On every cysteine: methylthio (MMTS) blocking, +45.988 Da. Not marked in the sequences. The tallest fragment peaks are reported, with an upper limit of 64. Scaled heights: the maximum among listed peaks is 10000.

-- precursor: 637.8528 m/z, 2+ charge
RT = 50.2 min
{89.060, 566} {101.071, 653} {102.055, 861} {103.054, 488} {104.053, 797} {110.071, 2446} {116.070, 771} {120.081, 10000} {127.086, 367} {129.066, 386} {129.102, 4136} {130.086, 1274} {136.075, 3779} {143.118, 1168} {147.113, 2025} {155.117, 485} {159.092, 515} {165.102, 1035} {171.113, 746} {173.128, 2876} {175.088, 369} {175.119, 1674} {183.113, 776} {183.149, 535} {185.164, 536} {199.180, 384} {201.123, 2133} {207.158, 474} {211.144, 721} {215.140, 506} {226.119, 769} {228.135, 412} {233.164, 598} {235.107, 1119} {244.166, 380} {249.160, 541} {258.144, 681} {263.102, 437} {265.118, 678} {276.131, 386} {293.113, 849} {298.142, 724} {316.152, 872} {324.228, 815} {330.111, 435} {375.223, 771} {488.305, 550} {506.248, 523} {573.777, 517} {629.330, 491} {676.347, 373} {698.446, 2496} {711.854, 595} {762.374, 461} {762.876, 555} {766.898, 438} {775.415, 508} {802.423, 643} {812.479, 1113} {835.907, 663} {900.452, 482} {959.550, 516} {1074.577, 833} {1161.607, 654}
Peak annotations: 102.055 [immonium E]; 120.081 [immonium F]; 129.102 [y1-H2O]; 130.086 [y1-NH3]; 147.113 [y1]; 173.128 [a2]; 183.113 [b2-H2O]; 183.149 [int. PL-CO]; 201.123 [b2]; 211.144 [int. PL]; 235.107 [int. DF-CO]; 258.144 [y2-H2O]; 263.102 [int. DF]; 298.142 [b3-H2O]; 316.152 [b3]; 324.228 [int. PLL]; 375.223 [y3]; 488.305 [y4]; 629.330 [precursor-NH3++]; 698.446 [y6]; 812.479 [y7]; 959.550 [y8]; 1074.577 [y9]; 1161.607 [y10]
What it could be:
#1 LSDFNPLLVEK - 99%
Modifications: none
Intensity explained: 56%
Cleavages seen: 8 of 10
Protein match: LOW QUALITY PROTEIN: signaling mucin HKR1-like (LOC103517538, A0A3Q0JFD2)
Neutral mass: 1273.691 Da
Stretches of unproven order: P6-L7, V9-E10

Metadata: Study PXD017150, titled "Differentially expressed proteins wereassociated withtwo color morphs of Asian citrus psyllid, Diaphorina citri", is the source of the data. Derived from Diaphorina citri. Protein digestion was performed with trypsin. The instrument used was Q Exactive.